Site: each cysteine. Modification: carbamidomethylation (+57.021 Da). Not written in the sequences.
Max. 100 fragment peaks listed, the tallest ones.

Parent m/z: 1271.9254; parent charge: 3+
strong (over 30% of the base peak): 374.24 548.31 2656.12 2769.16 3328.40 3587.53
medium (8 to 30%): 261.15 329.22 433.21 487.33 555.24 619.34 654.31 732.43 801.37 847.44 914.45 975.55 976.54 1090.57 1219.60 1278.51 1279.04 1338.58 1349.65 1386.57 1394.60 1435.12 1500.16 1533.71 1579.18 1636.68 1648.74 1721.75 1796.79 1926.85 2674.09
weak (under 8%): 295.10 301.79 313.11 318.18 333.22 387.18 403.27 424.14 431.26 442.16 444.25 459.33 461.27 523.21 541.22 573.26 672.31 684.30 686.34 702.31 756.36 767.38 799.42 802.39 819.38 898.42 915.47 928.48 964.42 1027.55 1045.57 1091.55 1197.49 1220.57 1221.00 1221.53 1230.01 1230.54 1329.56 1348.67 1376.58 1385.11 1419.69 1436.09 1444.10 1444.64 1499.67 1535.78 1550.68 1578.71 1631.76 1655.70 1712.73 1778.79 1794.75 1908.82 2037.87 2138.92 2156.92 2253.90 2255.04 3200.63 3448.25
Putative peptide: unidentified

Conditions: Source organism: Sordaria macrospora. Enzymatic digestion was performed using trypsin.